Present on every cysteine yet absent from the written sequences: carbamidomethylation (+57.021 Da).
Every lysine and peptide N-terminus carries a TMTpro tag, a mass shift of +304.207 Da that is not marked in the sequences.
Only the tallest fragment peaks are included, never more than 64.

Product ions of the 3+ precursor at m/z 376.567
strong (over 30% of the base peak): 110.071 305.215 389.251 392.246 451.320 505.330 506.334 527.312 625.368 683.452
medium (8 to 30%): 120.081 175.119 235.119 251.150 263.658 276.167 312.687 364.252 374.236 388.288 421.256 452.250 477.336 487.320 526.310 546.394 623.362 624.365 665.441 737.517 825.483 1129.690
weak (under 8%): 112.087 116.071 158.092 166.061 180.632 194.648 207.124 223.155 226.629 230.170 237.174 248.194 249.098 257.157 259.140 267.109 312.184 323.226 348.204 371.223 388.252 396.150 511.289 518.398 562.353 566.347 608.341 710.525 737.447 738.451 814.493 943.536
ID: SLHIPTR
Estimated confidence: 85%
Modified residues: only the fixed ones
Elemental formula: C44[13C]7H87N13[15N]2O13
Calculated monoisotopic mass: 1126.6783 Da
Matched intensity: 35%
Backbone bonds with an ion: 4 of 6
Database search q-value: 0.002
Protein match: Ubiquitin carboxyl-terminal hydrolase 34 (Usp34, A0A8I5ZVK3)
Residues whose order the peaks leave open: H3-P5
Fragment annotation:
110.071 → H immonium
112.087 → R-NH3 immonium
158.092 → y1-NH3+
175.119 → y1+
259.140 → y2-NH3+
276.167 → y2+
305.215 → whole tag
312.184 → y5++
348.204 → int(HIP)
364.252 → a1+
392.246 → b1+
477.336 → a2+
487.320 → b2-H2O+
505.330 → b2+
623.362 → y5+

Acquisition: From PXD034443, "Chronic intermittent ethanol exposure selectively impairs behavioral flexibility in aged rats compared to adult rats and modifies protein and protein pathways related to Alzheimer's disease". Derived from Rattus norvegicus. Conditions of this sample: material: hippocampus; time: young adult (8 weeks old at start); tmt mix: ethanol gavage and water gavage rats; fraction: 8. Proteins were proteolysed with trypsin. Data were collected on Q Exactive HF.